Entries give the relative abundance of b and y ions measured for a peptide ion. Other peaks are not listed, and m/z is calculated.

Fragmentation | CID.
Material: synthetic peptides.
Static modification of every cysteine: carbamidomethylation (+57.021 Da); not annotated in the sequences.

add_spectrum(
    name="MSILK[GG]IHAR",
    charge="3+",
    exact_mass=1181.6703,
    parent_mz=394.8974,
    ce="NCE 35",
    peaks={175.119: (20, "y1"), 219.080: (60, "b2"), 246.156: (30, "y2"), 248.653: (10, "y4(2+)"), 332.164: (10, "b3"), 344.197: (20, "b5(2+)"), 369.722: (60, "y5(2+)"), 383.215: (90, "y3"), 426.264: (180, "y6(2+)"), 445.248: (10, "b4"), 469.268: (40, "b7(2+)"), 482.806: (360, "y7(2+)"), 496.299: (30, "y4"), 526.322: (1000, "y8(2+)"), 687.386: (10, "b5"), 738.437: (10, "y5")}
)

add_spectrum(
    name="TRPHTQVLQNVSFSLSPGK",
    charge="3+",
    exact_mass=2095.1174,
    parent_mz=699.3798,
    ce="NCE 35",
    peaks={251.155: (20, "y5(2+)"), 258.156: (60, "b2"), 294.671: (40, "y6(2+)"), 297.161: (40, "b5(2+)"), 301.187: (160, "y3"), 361.191: (80, "b6(2+)"), 388.219: (120, "y4"), 410.725: (220, "b7(2+)"), 467.267: (140, "b8(2+)"), 492.268: (100, "b4"), 501.303: (60, "y5"), 531.296: (360, "b9(2+)"), 582.306: (120, "y11(2+)"), 588.335: (560, "y6"), 593.315: (80, "b5"), 637.852: (1000, "b11(2+)"), 638.848: (60, "y12(2+)"), 681.368: (940, "b12(2+)"), 688.383: (360, "y13(2+)"), 721.374: (60, "b6"), 735.404: (240, "y7"), 752.412: (60, "y14(2+)"), 754.902: (100, "b13(2+)"), 798.418: (60, "b14(2+)"), 802.936: (40, "y15(2+)"), 820.442: (120, "b7"), 822.436: (800, "y8"), 854.960: (220, "b15(2+)"), 871.465: (100, "y16(2+)"), 898.476: (480, "b16(2+)"), 919.992: (140, "y17(2+)"), 921.504: (160, "y9"), 933.526: (140, "b8"), 975.513: (40, "b18(2+)"), 1035.547: (260, "y10"), 1061.585: (40, "b9"), 1163.605: (100, "y11"), 1276.690: (40, "y12")}
)

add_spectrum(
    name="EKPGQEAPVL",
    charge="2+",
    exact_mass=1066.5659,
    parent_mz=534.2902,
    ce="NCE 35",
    peaks={231.170: (20, "y2"), 258.145: (60, "b2"), 328.223: (370, "y3"), 399.260: (110, "y4"), 412.219: (30, "b4"), 419.209: (30, "b8(2+)"), 468.743: (350, "b9(2+)"), 469.769: (20, "y9(2+)"), 669.320: (40, "b6"), 740.357: (160, "b7"), 810.436: (1000, "y8"), 936.479: (80, "b9")}
)

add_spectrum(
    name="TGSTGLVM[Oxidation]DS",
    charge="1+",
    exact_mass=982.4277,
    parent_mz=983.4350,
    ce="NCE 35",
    peaks={368.112: (127, "y3"), 467.181: (139, "y4"), 517.262: (101, "b6"), 580.265: (671, "y5"), 616.330: (418, "b7"), 637.286: (279, "y6"), 738.334: (240, "y7"), 763.365: (190, "b8"), 825.366: (354, "y8"), 878.392: (1000, "b9"), 882.387: (51, "y9")}
)

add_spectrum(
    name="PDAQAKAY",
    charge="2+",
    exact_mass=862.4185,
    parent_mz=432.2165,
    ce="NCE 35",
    peaks={182.081: (735, "y1"), 213.087: (673, "b2"), 226.629: (20, "y4(2+)"), 253.118: (490, "y2"), 284.124: (286, "b3"), 306.161: (41, "b6(2+)"), 326.177: (20, "y6(2+)"), 341.680: (673, "b7(2+)"), 381.213: (224, "y3"), 412.183: (326, "b4"), 452.250: (490, "y4"), 483.220: (347, "b5"), 580.309: (224, "y5"), 611.315: (510, "b6"), 651.346: (1000, "y6"), 682.352: (265, "b7"), 766.373: (428, "y7")}
)

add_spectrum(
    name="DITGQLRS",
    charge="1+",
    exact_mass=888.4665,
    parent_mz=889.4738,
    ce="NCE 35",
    peaks={515.246: (30, "b5"), 560.315: (20, "y5"), 628.330: (30, "b6"), 661.363: (40, "y6"), 774.447: (1000, "y7"), 784.431: (220, "b7")}
)

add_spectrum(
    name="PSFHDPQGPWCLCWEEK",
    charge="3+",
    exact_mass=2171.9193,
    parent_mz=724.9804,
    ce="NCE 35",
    peaks={276.155: (80, "y2"), 341.153: (30, "b6(2+)"), 376.158: (20, "y5(2+)"), 405.198: (100, "y3"), 432.700: (20, "y6(2+)"), 433.693: (30, "b8(2+)"), 469.219: (90, "b4"), 482.220: (30, "b9(2+)"), 512.715: (90, "y7(2+)"), 575.259: (140, "b10(2+)"), 584.246: (640, "b5"), 591.277: (230, "y4"), 605.755: (30, "y8(2+)"), 654.281: (570, "y9(2+)"), 655.275: (410, "b11(2+)"), 681.299: (20, "b6"), 682.792: (490, "y10(2+)"), 711.817: (150, "b12(2+)"), 746.821: (20, "y11(2+)"), 751.308: (470, "y5"), 791.832: (110, "b13(2+)"), 795.347: (1000, "y12(2+)"), 809.358: (270, "b7"), 852.861: (140, "y13(2+)"), 864.392: (460, "y6"), 866.379: (350, "b8"), 884.872: (100, "b14(2+)"), 921.390: (30, "y14(2+)"), 949.393: (310, "b15(2+)"), 963.432: (10, "b9"), 994.925: (70, "y15(2+)"), 1013.914: (230, "b16(2+)"), 1024.423: (380, "y7"), 1038.441: (90, "y16(2+)"), 1149.511: (80, "b10"), 1210.502: (90, "y8"), 1307.555: (70, "y9"), 1309.542: (30, "b11"), 1364.576: (100, "y10"), 1589.688: (10, "y12")}
)

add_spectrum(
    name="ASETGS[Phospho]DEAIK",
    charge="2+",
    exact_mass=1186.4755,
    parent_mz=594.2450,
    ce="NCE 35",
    peaks={260.197: (160, "y2"), 288.119: (140, "b3"), 331.234: (160, "y3"), 371.655: (150, "y6(2+)"), 389.167: (350, "b4"), 400.165: (50, "y7(2+)"), 446.188: (150, "b5"), 450.689: (60, "y8(2+)"), 460.277: (240, "y4"), 515.210: (890, "y9(2+)"), 558.726: (590, "y10(2+)"), 575.304: (230, "y5"), 613.187: (40, "b6"), 728.213: (100, "b7"), 742.302: (220, "y6"), 799.323: (790, "y7"), 857.256: (70, "b8"), 900.371: (1000, "y8"), 928.293: (50, "b9"), 1029.414: (80, "y9"), 1041.377: (190, "b10")}
)

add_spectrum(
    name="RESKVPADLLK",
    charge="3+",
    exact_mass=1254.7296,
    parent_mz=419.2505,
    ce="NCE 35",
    peaks={130.602: (20, "y2(2+)"), 147.113: (30, "y1"), 251.143: (20, "b4(2+)"), 286.151: (60, "b2"), 300.677: (410, "b5(2+)"), 328.703: (1000, "y6(2+)"), 349.203: (10, "b6(2+)"), 373.281: (90, "y3"), 378.237: (160, "y7(2+)"), 384.722: (20, "b7(2+)"), 442.235: (90, "b8(2+)"), 485.800: (50, "y9(2+)"), 488.308: (30, "y4"), 498.777: (50, "b9(2+)"), 501.278: (300, "b4"), 555.319: (70, "b10(2+)"), 559.345: (70, "y5"), 600.346: (260, "b5"), 656.398: (510, "y6"), 755.466: (20, "y7")}
)

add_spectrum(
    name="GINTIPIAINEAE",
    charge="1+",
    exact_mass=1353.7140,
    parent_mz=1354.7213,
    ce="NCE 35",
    peaks={499.287: (30, "b5"), 575.267: (10, "y5"), 646.304: (20, "y6"), 709.424: (90, "b7"), 780.461: (30, "b8"), 856.441: (1000, "y8"), 893.545: (70, "b9"), 969.525: (20, "y9"), 1007.588: (30, "b10"), 1070.573: (30, "y10"), 1136.631: (130, "b11"), 1184.616: (90, "y11"), 1207.668: (70, "b12"), 1297.700: (20, "y12")}
)

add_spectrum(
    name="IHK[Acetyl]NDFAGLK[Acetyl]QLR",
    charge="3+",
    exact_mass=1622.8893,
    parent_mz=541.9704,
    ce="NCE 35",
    peaks={175.119: (100, "y1"), 251.150: (20, "b2"), 268.153: (20, "b4(2+)"), 288.203: (230, "y2"), 293.687: (140, "y4(2+)"), 325.666: (50, "b5(2+)"), 350.229: (120, "y5(2+)"), 378.740: (540, "y6(2+)"), 399.201: (200, "b6(2+)"), 414.259: (290, "y7(2+)"), 416.262: (510, "y3"), 421.256: (260, "b3"), 434.719: (460, "b7(2+)"), 463.230: (190, "b8(2+)"), 487.793: (70, "y8(2+)"), 519.772: (1000, "b9(2+)"), 535.299: (760, "b4"), 586.367: (880, "y4"), 602.328: (50, "y10(2+)"), 604.825: (590, "b10(2+)"), 650.326: (100, "b5"), 668.854: (480, "b11(2+)"), 687.380: (40, "y11(2+)"), 699.451: (200, "y5"), 725.396: (710, "b12(2+)"), 755.910: (120, "y12(2+)"), 756.473: (700, "y6"), 797.394: (170, "b6"), 827.510: (190, "y7"), 868.431: (350, "b7"), 925.453: (160, "b8"), 1038.537: (80, "b9")}
)

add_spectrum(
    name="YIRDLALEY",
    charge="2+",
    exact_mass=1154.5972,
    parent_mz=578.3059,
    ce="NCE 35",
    peaks={182.081: (200, "y1"), 274.645: (20, "b4(2+)"), 277.155: (40, "b2"), 311.124: (180, "y2"), 366.706: (20, "b6(2+)"), 423.248: (80, "b7(2+)"), 424.208: (110, "y3"), 433.256: (50, "b3"), 487.769: (920, "b8(2+)"), 495.245: (50, "y4"), 496.774: (10, "y8(2+)"), 548.283: (20, "b4"), 661.367: (130, "b5"), 723.356: (10, "y6"), 732.404: (330, "b6"), 845.488: (1000, "b7"), 879.457: (100, "y7"), 974.531: (640, "b8")}
)

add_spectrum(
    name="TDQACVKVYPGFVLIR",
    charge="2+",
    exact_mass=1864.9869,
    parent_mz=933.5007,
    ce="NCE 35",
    peaks={288.203: (10, "y2"), 345.140: (20, "b3"), 401.287: (90, "y3"), 416.178: (40, "b4"), 451.724: (20, "b8(2+)"), 500.355: (40, "y4"), 532.319: (20, "y9(2+)"), 576.208: (50, "b5"), 581.782: (20, "b10(2+)"), 596.366: (40, "y10(2+)"), 610.292: (30, "b11(2+)"), 645.900: (50, "y11(2+)"), 647.424: (70, "y5"), 675.277: (150, "b6"), 683.827: (30, "b12(2+)"), 704.445: (70, "y6"), 725.916: (150, "y12(2+)"), 733.361: (50, "b13(2+)"), 761.434: (130, "y13(2+)"), 789.903: (60, "b14(2+)"), 801.498: (740, "y7"), 803.372: (160, "b7"), 825.463: (640, "y14(2+)"), 846.445: (70, "b15(2+)"), 882.977: (110, "y15(2+)"), 902.440: (570, "b8"), 964.561: (1000, "y8"), 1063.630: (630, "y9"), 1065.503: (290, "b9"), 1162.556: (50, "b10"), 1191.725: (720, "y10"), 1219.578: (30, "b11"), 1290.793: (230, "y11"), 1366.646: (30, "b12"), 1450.824: (110, "y12"), 1465.714: (70, "b13"), 1521.861: (40, "y13"), 1578.798: (30, "b14"), 1691.883: (100, "b15")}
)

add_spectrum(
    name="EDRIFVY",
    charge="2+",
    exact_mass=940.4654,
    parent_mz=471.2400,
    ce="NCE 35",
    peaks={182.081: (800, "y1"), 245.077: (30, "b2"), 281.150: (190, "y2"), 380.703: (110, "b6(2+)"), 401.178: (10, "b3"), 406.719: (20, "y6(2+)"), 428.218: (40, "y3"), 514.262: (40, "b4"), 541.302: (20, "y4"), 661.330: (160, "b5"), 697.403: (40, "y5"), 760.399: (1000, "b6")}
)